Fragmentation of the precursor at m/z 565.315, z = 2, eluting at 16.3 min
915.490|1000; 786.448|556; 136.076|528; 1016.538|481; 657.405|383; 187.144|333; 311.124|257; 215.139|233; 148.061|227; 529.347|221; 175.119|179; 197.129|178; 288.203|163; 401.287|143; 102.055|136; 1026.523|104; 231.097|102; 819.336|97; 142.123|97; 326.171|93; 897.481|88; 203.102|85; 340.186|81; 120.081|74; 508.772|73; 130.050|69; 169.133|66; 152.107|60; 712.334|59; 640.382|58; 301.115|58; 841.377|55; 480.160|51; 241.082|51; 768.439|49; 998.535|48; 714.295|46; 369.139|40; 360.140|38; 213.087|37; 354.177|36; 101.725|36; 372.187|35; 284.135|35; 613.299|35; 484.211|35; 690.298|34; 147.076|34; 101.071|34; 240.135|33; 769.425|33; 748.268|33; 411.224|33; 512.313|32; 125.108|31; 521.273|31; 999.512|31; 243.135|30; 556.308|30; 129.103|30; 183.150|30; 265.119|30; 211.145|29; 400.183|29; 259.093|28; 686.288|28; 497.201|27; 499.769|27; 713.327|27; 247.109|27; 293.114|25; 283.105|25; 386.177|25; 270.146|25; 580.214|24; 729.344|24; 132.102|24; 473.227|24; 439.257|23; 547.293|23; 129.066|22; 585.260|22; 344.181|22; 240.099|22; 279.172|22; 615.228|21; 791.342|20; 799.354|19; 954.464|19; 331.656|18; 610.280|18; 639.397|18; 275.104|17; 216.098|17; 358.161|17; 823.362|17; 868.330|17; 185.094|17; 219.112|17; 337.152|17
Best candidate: LTEEQQLLR, probability 0.99
Modifications: none
Elemental formula: C48H84N14O17
Matched intensity: 60%
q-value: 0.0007
Protein match: Acyl-CoA dehydrogenase (SAMN02745219_03186, A0A1M6LLM1)
Precursor neutral mass: 1128.615 Da
Interpreted peaks: y1 (175.12); y2 (288.20); y3 (401.29); y4 (529.35); y5 (657.41); y6 (786.45); y7 (915.49); y8 (1016.54); y8²⁺ (508.77); b2 (215.14); b3 (344.18); b4 (473.23); b6 (729.34); y5-NH3 (640.38); y6-H2O (768.44); y6-NH3 (769.43); y7-H2O (897.48); y8-H2O (998.54); y8-NH3 (999.51); y8-H2O²⁺ (499.77); b2-H2O (197.13); b3-H2O (326.17); a2 (187.14); precursor-H2O²⁺ (556.31); int(TE-CO) (203.10); int(TE-H2O) (213.09); int(TE) (231.10); int(EE-H2O) (241.08); int(EE) (259.09); int(TEE) (360.14); immonium Q (101.07); immonium E (102.06)

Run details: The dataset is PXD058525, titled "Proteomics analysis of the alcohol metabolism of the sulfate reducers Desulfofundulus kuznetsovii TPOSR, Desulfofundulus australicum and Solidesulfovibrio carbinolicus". Sample details: organism: Desulfofundulus kuznetsovii; strain: TPOSR; material: cells; genotype: wild type; treatment: electron donor: butanol; dose: 5 mM; medium: sulfate basal medium with cobalt and vitamin B12; time: mid-exponential phase; setting: 55 °C. The digesting enzyme was trypsin. Instrument = Orbitrap Exploris 480; fragmentation = HCD.